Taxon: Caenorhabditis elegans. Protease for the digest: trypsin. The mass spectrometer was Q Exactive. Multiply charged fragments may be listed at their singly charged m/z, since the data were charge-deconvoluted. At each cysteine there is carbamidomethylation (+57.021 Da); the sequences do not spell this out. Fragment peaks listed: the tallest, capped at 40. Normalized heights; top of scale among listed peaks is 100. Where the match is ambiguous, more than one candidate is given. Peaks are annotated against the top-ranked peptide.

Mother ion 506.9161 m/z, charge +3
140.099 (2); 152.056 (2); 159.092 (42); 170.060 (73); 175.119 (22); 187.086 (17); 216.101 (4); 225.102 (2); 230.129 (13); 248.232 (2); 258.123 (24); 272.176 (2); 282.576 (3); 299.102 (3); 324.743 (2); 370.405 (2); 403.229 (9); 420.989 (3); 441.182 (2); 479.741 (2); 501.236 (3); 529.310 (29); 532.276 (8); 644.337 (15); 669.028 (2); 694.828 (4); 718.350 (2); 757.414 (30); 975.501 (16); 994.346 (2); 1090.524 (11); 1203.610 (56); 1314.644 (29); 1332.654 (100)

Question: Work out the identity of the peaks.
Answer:
159.092 → imm(W)
175.119 → y1
258.123 → y4-NH3 2+
403.229 → y3
479.741 → y7-NH3 2+
501.236 → prec-NH3 3+
532.276 → y4
718.350 → y5
975.501 → y7
1090.524 → y8
1203.610 → y9
1314.644 → y10-H2O
1332.654 → y10

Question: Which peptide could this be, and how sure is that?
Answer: WELDRTWEVER
How sure: firm, 99%
Other candidates: -

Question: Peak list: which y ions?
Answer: y1, y3, y4, y5, y7, y8, y9 and y10.

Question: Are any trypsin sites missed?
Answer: 1, after R5.

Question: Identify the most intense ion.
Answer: m/z 1332.654, ion y10, the last 10 residues (ELDRTWEVER), charge 1+.